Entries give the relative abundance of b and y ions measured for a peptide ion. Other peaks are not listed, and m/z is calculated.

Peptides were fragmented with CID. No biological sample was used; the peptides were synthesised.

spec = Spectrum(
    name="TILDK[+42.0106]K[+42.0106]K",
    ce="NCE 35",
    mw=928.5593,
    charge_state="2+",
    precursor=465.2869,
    productMz=[215.139, 317.218, 328.223, 358.221, 414.763, 443.250, 487.324, 602.351, 715.435, 783.461],
    abundance=[270, 20, 50, 170, 10, 20, 30, 150, 1000, 30],
    annotation=["b(2)", "y(2)", "b(3)", "y(5)^2", "y(6)^2", "b(4)", "y(3)", "y(4)", "y(5)", "b(6)"]
)

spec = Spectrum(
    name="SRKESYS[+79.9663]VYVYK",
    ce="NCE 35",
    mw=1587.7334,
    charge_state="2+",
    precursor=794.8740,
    productMz=[244.140, 310.176, 372.235, 376.190, 409.245, 419.691, 459.689, 501.278, 509.224, 544.739, 572.308, 588.310, 590.755, 609.260, 640.290, 671.376, 673.307, 721.821, 751.373, 1001.438, 1017.440, 1088.470, 1180.503, 1279.572, 1345.608, 1442.635],
    abundance=[60, 890, 90, 200, 300, 260, 60, 230, 100, 40, 510, 80, 60, 130, 190, 150, 1000, 520, 330, 10, 200, 20, 120, 360, 210, 130],
    annotation=["b(2)", "y(2)", "b(3)", "b(6)^2", "y(3)", "y(6)^2", "b(7)^2", "b(4)", "b(8)^2", "y(8)^2", "y(4)", "b(5)", "b(9)^2", "y(9)^2", "b(10)^2", "y(5)", "y(10)^2", "b(11)^2", "b(6)", "y(7)", "b(8)", "y(8)", "b(9)", "b(10)", "y(10)", "b(11)"]
)

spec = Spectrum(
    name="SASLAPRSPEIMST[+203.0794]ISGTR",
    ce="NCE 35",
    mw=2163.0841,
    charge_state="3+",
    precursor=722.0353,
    productMz=[276.167, 333.188, 342.195, 359.193, 385.711, 420.220, 430.230, 434.238, 462.735, 498.759, 527.282, 528.255, 533.304, 555.301, 584.798, 620.821, 649.319, 664.337, 683.383, 697.845, 741.361, 770.416, 816.401, 819.412, 837.431, 867.938, 872.943, 903.457, 916.459, 924.463, 944.970, 959.999, 996.511, 1003.515, 1055.504, 1109.595, 1240.635, 1297.630],
    abundance=[20, 210, 10, 30, 20, 410, 180, 110, 10, 20, 40, 70, 170, 130, 40, 450, 100, 210, 40, 120, 20, 50, 170, 20, 60, 1000, 230, 320, 110, 100, 10, 60, 110, 150, 80, 50, 220, 10],
    annotation=["y(2)", "y(3)", "b(7)^2", "b(4)", "b(8)^2", "y(4)", "b(5)", "b(9)^2", "y(7)^2", "b(10)^2", "b(6)", "y(8)^2", "y(5)", "b(11)^2", "y(9)^2", "b(12)^2", "y(10)^2", "b(13)^2", "b(7)", "y(11)^2", "y(12)^2", "b(8)", "b(14)^2", "y(13)^2", "y(6)", "y(14)^2", "b(15)^2", "y(15)^2", "b(16)^2", "y(7)", "b(17)^2", "y(16)^2", "b(10)", "y(17)^2", "y(8)", "b(11)", "b(12)", "y(10)"]
)

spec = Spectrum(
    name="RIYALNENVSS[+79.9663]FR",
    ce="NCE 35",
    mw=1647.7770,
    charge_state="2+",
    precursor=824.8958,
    productMz=[270.192, 322.187, 366.214, 395.168, 433.256, 459.689, 489.186, 504.293, 537.291, 573.253, 576.218, 580.807, 608.772, 617.377, 664.306, 675.286, 690.303, 731.420, 737.840, 746.845, 789.329, 860.462, 918.372, 974.505, 1032.415, 1073.574, 1145.499, 1160.606, 1216.536, 1327.604, 1379.599, 1474.673, 1492.683],
    abundance=[70, 1000, 40, 70, 140, 80, 170, 160, 90, 100, 40, 240, 120, 320, 50, 130, 200, 770, 270, 170, 740, 560, 110, 130, 240, 430, 90, 110, 80, 60, 50, 60, 50],
    annotation=["b(2)", "y(2)", "b(6)^2", "y(6)^2", "b(3)", "y(7)^2", "y(3)", "b(4)", "b(9)^2", "y(9)^2", "y(4)", "b(10)^2", "y(10)^2", "b(5)", "b(11)^2", "y(5)", "y(11)^2", "b(6)", "b(12)^2", "y(12)^2", "y(6)", "b(7)", "y(7)", "b(8)", "y(8)", "b(9)", "y(9)", "b(10)", "y(10)", "b(11)", "y(11)", "b(12)", "y(12)"]
)

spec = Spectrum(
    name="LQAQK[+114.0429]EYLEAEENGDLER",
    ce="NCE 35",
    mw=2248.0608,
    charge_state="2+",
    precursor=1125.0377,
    productMz=[417.246, 441.246, 532.273, 589.294, 644.830, 683.383, 703.337, 812.426, 832.380, 904.919, 961.422, 968.948, 975.489, 1004.466, 1032.459, 1068.496, 1088.573, 1161.502, 1217.616, 1274.586, 1288.653, 1417.696, 1437.649, 1546.738, 1566.692, 1660.781, 1717.803, 1808.830, 1832.830, 1936.888, 1945.914],
    abundance=[190, 40, 40, 160, 10, 120, 320, 170, 440, 100, 540, 70, 230, 250, 1000, 500, 380, 670, 370, 520, 210, 170, 580, 140, 420, 80, 20, 130, 70, 10, 30],
    annotation=["y(3)", "b(4)", "y(4)", "y(5)", "b(10)^2", "b(5)", "y(6)", "b(6)", "y(7)", "y(14)^2", "y(8)", "y(15)^2", "b(7)", "y(16)^2", "y(9)", "y(17)^2", "b(8)", "y(10)", "b(9)", "y(11)", "b(10)", "b(11)", "y(12)", "b(12)", "y(13)", "b(13)", "b(14)", "y(14)", "b(15)", "y(15)", "b(16)"]
)

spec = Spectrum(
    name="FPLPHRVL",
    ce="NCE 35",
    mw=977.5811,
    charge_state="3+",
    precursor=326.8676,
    productMz=[245.128, 262.669, 296.666, 311.195, 367.737, 387.271, 416.264, 524.330, 621.383],
    abundance=[50, 80, 100, 190, 250, 80, 1000, 10, 150],
    annotation=["b(2)", "y(4)^2", "b(5)^2", "y(5)^2", "y(6)^2", "y(3)", "y(7)^2", "y(4)", "y(5)"]
)

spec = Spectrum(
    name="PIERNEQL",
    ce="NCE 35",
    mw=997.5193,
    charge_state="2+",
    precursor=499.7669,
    productMz=[211.144, 260.160, 305.669, 340.187, 370.190, 434.220, 610.331, 659.347, 739.373, 788.390, 867.432, 901.474],
    abundance=[100, 20, 20, 40, 60, 1000, 40, 60, 160, 340, 70, 50],
    annotation=["b(2)", "y(2)", "b(5)^2", "b(3)", "b(6)^2", "b(7)^2", "b(5)", "y(5)", "b(6)", "y(6)", "b(7)", "y(7)"]
)

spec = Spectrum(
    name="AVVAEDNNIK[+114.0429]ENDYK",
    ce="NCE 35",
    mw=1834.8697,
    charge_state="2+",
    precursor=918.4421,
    productMz=[270.181, 310.176, 341.218, 425.203, 470.261, 512.259, 539.246, 569.280, 585.288, 626.302, 649.323, 668.289, 683.815, 699.331, 748.337, 763.858, 783.855, 813.374, 833.389, 845.389, 882.924, 910.427, 926.458, 1023.511, 1137.553, 1168.596, 1251.596, 1297.638, 1366.623, 1411.681, 1495.666, 1526.708, 1566.703, 1665.771, 1689.771],
    abundance=[70, 400, 70, 310, 150, 70, 550, 60, 260, 110, 40, 980, 150, 190, 170, 30, 1000, 280, 660, 130, 230, 710, 390, 310, 320, 530, 430, 460, 600, 120, 240, 270, 250, 10, 40],
    annotation=["b(3)", "y(2)", "b(4)", "y(3)", "b(5)", "y(7)^2", "y(4)", "y(8)^2", "b(6)", "y(9)^2", "b(11)^2", "y(5)", "y(10)^2", "b(7)", "y(11)^2", "b(13)^2", "y(12)^2", "b(8)", "y(13)^2", "b(14)^2", "y(14)^2", "y(6)", "b(9)", "y(7)", "y(8)", "b(10)", "y(9)", "b(11)", "y(10)", "b(12)", "y(11)", "b(13)", "y(12)", "y(13)", "b(14)"]
)

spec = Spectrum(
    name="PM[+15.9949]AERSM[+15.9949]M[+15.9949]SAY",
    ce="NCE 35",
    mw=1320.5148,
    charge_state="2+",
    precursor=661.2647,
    productMz=[245.095, 316.133, 418.175, 445.175, 487.186, 491.693, 503.702, 535.209, 539.221, 570.728, 601.276, 612.738, 634.221, 688.308, 835.344, 877.354, 982.379, 1006.397, 1077.434],
    abundance=[111, 28, 28, 83, 56, 306, 139, 306, 83, 1000, 83, 56, 83, 28, 83, 83, 56, 28, 250],
    annotation=["b(2)", "b(3)", "b(7)^2", "b(4)", "y(4)", "b(8)^2", "y(8)^2", "b(9)^2", "y(9)^2", "b(10)^2", "b(5)", "y(10)^2", "y(5)", "b(6)", "b(7)", "y(7)", "b(8)", "y(8)", "y(9)"]
)

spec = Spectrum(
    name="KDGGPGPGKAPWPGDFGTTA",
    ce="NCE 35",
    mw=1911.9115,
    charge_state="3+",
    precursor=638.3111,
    productMz=[191.103, 433.230, 496.240, 574.796, 609.299, 611.267, 623.322, 624.306, 709.347, 765.341, 782.881, 811.392, 861.915, 892.916, 912.439],
    abundance=[45, 45, 45, 432, 432, 68, 45, 45, 227, 227, 91, 136, 1000, 23, 545],
    annotation=["y(2)", "b(10)^2", "y(5)", "b(12)^2", "b(7)", "y(6)", "b(13)^2", "y(12)^2", "b(15)^2", "y(8)", "b(16)^2", "b(17)^2", "b(18)^2", "y(19)^2", "b(19)^2"]
)

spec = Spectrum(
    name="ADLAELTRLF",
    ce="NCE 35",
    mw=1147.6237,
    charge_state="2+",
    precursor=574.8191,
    productMz=[166.086, 187.071, 279.170, 300.155, 325.205, 371.193, 425.245, 435.271, 481.787, 492.280, 500.235, 536.319, 539.301, 613.319, 649.403, 714.367, 778.446, 849.483, 870.468, 962.567, 983.552],
    abundance=[60, 30, 280, 110, 30, 180, 10, 970, 250, 740, 280, 460, 110, 270, 360, 210, 320, 160, 960, 20, 1000],
    annotation=["y(1)", "b(2)", "y(2)", "b(3)", "y(5)^2", "b(4)", "y(7)^2", "y(3)", "y(8)^2", "b(9)^2", "b(5)", "y(4)", "y(9)^2", "b(6)", "y(5)", "b(7)", "y(6)", "y(7)", "b(8)", "y(8)", "b(9)"]
)

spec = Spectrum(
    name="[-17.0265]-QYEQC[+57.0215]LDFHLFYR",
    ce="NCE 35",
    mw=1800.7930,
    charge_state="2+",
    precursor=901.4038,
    productMz=[275.103, 338.182, 404.145, 485.251, 499.248, 532.204, 555.790, 598.335, 602.740, 635.805, 692.234, 699.835, 735.394, 764.356, 805.319, 882.462, 920.345, 997.489, 1067.414, 1110.573, 1204.473, 1270.604, 1317.557, 1398.662, 1464.625, 1627.689],
    abundance=[60, 170, 160, 620, 50, 200, 20, 610, 50, 180, 520, 100, 870, 90, 40, 990, 90, 1000, 20, 520, 450, 390, 420, 30, 220, 120],
    annotation=["b(2)", "y(2)", "b(3)", "y(3)", "y(7)^2", "b(4)", "y(8)^2", "y(4)", "b(9)^2", "y(9)^2", "b(5)", "y(10)^2", "y(5)", "y(11)^2", "b(6)", "y(6)", "b(7)", "y(7)", "b(8)", "y(8)", "b(9)", "y(9)", "b(10)", "y(10)", "b(11)", "b(12)"]
)

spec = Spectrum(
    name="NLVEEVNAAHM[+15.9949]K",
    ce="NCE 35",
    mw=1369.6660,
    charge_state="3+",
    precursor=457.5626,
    productMz=[228.134, 327.203, 344.166, 393.700, 522.743, 572.277, 573.281, 628.819, 687.324],
    abundance=[80, 50, 20, 20, 150, 1000, 130, 30, 10],
    annotation=["b(2)", "b(3)", "y(6)^2", "y(7)^2", "y(9)^2", "y(10)^2", "y(5)", "y(11)^2", "y(6)"]
)

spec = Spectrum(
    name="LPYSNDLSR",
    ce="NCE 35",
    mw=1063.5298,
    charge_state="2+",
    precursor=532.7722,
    productMz=[211.144, 245.635, 262.151, 302.656, 346.172, 374.207, 375.235, 427.704, 461.239, 476.230, 490.262, 575.282, 604.305, 690.309, 691.337, 803.393, 854.400, 951.453],
    abundance=[60, 20, 40, 10, 20, 40, 100, 140, 80, 1000, 90, 30, 140, 110, 280, 10, 320, 60],
    annotation=["b(2)", "y(4)^2", "y(2)", "y(5)^2", "y(6)^2", "b(3)", "y(3)", "y(7)^2", "b(4)", "y(8)^2", "y(4)", "b(5)", "y(5)", "b(6)", "y(6)", "b(7)", "y(7)", "y(8)"]
)